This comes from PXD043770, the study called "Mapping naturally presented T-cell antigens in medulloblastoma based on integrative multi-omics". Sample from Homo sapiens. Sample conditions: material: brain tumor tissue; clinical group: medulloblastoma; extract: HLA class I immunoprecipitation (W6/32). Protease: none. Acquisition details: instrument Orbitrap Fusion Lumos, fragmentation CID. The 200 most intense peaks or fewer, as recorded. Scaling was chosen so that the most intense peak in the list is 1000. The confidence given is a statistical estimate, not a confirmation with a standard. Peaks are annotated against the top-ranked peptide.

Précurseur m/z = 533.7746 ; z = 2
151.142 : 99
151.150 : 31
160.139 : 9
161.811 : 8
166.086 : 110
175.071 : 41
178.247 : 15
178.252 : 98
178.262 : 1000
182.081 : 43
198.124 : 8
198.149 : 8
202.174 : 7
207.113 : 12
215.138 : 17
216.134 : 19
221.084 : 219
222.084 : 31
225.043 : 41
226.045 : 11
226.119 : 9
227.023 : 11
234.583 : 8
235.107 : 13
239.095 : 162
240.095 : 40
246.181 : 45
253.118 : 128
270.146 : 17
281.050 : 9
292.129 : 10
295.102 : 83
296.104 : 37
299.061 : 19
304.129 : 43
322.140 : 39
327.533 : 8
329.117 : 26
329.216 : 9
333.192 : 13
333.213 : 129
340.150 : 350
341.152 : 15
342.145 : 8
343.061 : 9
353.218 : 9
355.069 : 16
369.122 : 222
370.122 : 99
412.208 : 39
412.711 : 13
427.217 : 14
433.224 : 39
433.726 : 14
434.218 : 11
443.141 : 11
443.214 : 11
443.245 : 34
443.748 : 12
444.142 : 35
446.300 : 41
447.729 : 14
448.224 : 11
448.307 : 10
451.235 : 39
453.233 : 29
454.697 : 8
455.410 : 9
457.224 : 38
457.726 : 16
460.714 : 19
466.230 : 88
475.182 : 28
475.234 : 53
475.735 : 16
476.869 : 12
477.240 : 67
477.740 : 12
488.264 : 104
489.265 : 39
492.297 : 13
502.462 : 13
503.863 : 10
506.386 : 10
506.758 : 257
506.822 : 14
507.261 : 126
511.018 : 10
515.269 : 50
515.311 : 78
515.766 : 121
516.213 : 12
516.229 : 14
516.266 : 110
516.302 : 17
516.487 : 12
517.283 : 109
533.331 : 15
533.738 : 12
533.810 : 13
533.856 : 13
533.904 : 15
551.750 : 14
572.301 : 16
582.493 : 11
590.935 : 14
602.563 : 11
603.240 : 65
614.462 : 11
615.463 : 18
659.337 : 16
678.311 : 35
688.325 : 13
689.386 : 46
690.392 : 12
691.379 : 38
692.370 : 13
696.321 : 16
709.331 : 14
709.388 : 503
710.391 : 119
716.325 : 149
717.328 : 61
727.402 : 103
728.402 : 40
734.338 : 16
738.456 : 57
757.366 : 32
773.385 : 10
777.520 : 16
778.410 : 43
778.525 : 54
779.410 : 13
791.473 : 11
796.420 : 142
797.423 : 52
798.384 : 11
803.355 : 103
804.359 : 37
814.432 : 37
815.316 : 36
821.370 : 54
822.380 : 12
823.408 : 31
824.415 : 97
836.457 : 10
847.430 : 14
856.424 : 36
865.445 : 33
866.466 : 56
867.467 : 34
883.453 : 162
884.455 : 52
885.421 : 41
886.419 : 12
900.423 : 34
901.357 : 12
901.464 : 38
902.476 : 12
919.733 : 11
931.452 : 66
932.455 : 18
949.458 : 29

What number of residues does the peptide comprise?
A total of 9 residues.

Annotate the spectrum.
y(1) +F 166.086
y(2) +S 253.118
y(3) +S 340.150
y(4) +I 453.233
y(6) +QD 696.321
y(7) +K 824.415
b(6) 727.402
b(7) +S 814.432
b(8) +S 901.464
b(8)^2+ 451.235
y(2)-H2O 235.107
y(3)-H2O 322.140
y(6)-H2O 678.311
b(3)-H2O 353.218
b(6)-H2O 709.388
b(7)-H2O 796.420
b(8)-H2O 883.453
a(2) 215.138
y(3) isotope 341.152
b(6)-H2O isotope 710.391
b(6) isotope 728.402
b(7)-H2O isotope 797.423
b(8)-H2O isotope 884.455

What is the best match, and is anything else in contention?
- ELKQDISSF, 99%

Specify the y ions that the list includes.
y1, y2, y3, y4, y6 and y7.